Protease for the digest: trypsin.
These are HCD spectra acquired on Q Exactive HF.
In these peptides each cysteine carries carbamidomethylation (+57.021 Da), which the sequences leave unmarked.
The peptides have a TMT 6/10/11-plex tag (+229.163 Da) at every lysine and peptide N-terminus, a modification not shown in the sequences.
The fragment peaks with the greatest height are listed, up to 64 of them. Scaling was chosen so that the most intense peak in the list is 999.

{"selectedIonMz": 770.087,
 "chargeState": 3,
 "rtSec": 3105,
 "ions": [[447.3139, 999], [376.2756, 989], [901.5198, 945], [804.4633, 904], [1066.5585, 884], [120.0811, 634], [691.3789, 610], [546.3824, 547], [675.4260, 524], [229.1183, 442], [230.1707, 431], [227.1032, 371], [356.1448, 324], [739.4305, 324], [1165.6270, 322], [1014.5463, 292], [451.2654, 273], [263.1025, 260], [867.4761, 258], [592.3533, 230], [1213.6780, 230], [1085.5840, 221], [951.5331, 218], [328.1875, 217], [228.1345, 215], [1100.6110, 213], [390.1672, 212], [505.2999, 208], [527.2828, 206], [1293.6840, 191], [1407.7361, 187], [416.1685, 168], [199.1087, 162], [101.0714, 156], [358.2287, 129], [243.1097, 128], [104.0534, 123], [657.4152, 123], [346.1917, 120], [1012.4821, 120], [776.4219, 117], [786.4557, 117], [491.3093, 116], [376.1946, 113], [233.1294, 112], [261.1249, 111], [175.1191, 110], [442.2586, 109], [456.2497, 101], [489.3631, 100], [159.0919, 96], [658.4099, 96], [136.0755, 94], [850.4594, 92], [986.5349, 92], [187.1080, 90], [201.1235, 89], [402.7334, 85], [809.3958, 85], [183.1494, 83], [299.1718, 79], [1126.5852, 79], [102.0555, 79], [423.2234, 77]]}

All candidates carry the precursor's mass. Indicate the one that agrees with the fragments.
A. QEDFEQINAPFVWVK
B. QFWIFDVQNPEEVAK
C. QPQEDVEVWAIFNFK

Choose B, QFWIFDVQNPEEVAK. Ion types: b and y; matched: 2 for A, 16 for B and 2 for C.

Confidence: 99%
Fragment assignments:
| m/z | ion |
|---|---|
| 101.0714 | Q immonium |
| 102.0555 | E immonium |
| 120.0811 | F immonium |
| 159.0919 | W immonium |
| 199.1087 | internal PE-CO |
| 201.1235 | internal EV-CO |
| 227.1032 | internal PE |
| 228.1345 | internal VQ |
| 229.1183 | internal EV |
| 230.1707 | tag ion |
| 243.1097 | internal QN |
| 263.1025 | internal FD |
| 356.1448 | internal PEE |
| 358.2287 | b1 |
| 376.2756 | y1 |
| 402.7334 | y5++ |
| 442.2586 | y6-H2O++ |
| 447.3139 | y2 |
| 451.2654 | y6++ |
| 505.2999 | b2 |
| 546.3824 | y3 |
| 657.4152 | y4-H2O |
| 675.4260 | y4 |
| 691.3789 | b3 |
| 786.4557 | b4-H2O |
| 804.4633 | b4 |
| 901.5198 | y6 |
| 951.5331 | b5 |
| 1066.5585 | b6 |
| 1126.5852 | y8-NH3 |
| 1165.6270 | b7 |
| 1293.6840 | b8 |
| 1407.7361 | b9 |